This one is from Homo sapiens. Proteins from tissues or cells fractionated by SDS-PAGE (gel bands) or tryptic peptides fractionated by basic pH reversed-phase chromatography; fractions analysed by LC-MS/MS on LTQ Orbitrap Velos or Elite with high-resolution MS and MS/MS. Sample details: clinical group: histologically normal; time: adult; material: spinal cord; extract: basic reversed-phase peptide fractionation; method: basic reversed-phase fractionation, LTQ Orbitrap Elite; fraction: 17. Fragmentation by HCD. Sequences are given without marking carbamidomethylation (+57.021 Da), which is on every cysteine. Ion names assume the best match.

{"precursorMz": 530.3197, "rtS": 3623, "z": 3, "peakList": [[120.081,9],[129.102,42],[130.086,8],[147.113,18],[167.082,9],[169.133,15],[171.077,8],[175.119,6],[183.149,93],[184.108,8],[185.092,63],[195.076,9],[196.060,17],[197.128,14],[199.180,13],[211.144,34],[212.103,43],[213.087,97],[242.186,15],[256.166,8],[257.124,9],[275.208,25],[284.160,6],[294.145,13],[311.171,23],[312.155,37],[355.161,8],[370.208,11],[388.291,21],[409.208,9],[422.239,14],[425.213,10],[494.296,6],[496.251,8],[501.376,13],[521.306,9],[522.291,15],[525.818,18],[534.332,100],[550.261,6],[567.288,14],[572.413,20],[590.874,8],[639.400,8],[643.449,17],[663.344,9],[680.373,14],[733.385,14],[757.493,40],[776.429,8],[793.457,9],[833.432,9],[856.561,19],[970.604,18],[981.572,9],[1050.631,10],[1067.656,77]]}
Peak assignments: 147.113 = y1+ +K, 275.208 = y2+ +K, 388.291 = y3+ +L, 501.376 = y4+ +I, 572.413 = y5+ +A, 643.449 = y6+ +A, 757.493 = y7+ +N, 856.561 = y8+ +V, 970.604 = y9+ +N, 1067.656 = y10+ +P, 534.332 = y10++, 590.874 = y11++ +L, 639.400 = y12++ +P, 213.087 = b2+ +DP, 312.155 = b3+ +V, 409.208 = b4+ +P, 522.291 = b5+ +L, 733.385 = b7+ +PN, 129.102 = y1-H2O+, 130.086 = y1-NH3+, 1050.631 = y10-NH3+, 525.818 = y10-NH3++, 195.076 = b2-H2O+, 294.145 = b3-H2O+, 185.092 = a2+, 284.160 = a3+, 494.296 = a5+, 169.133 = internal-PV-CO, 183.149 = internal-PL-CO, 184.108 = internal-PN-CO, 197.128 = internal-PV, 211.144 = internal-PL, 212.103 = internal-PN, 242.186 = internal-LK, 256.166 = internal-AAI, 257.124 = internal-NAA, 311.171 = internal-PNV, 370.208 = internal-NAAI, 422.239 = internal-PLPN, 425.213 = internal-PNVN, 496.251 = internal-PNVNA, 521.306 = internal-PLPNV, 567.288 = internal-PNVNAA
Shortlist:
* DPVPLPNVNAAILKK - confident
PTMs: none
Monoisotopic mass: 1587.9348 Da
Error: +1.5 ppm
Cleavages seen: 13 of 14
Protein match: S-phase kinase-associated protein 1 (SKP1, P63208)
Protein positions: 43-57
Taxon: Homo sapiens
Measured neutral mass: 1587.937 Da
Stretches of unproven order: D1-P2